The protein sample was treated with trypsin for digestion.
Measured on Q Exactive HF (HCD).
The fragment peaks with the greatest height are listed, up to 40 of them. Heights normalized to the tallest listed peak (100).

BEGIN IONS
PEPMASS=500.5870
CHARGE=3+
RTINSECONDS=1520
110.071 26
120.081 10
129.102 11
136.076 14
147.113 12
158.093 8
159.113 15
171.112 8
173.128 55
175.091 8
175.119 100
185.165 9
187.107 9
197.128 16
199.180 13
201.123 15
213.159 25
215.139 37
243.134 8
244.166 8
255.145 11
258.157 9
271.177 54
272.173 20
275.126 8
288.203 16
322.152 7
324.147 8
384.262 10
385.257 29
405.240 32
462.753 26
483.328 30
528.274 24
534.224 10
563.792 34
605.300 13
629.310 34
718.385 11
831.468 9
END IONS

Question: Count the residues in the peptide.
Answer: 13 residues.

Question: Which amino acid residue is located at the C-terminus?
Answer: R, that is, arginine.

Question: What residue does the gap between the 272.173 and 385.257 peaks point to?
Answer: The gap amounts to 113.084; the matching residue is leucine or isoleucine (L/I) at residue mass 113.084.

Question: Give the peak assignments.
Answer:
175.119 y1+
272.173 y2+
385.257 y3+
405.240 y7++
462.753 y8++
528.274 y9++
563.792 y10++
629.310 y11++
243.134 b2+
158.093 y1-NH3+
255.145 y2-NH3+
215.139 a2+

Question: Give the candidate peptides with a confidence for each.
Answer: EIMAMN(deam)GNRPIPR
Confidence in the match: 98%

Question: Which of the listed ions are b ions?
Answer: b2.

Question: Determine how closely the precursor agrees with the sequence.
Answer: The m/z calculates to 500.5868, so the error is +0.5 ppm.

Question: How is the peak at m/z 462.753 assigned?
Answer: The peak at m/z 462.753 is assigned to y8++, which represents the last 8 residues (NGNRPIPR), charge 2+.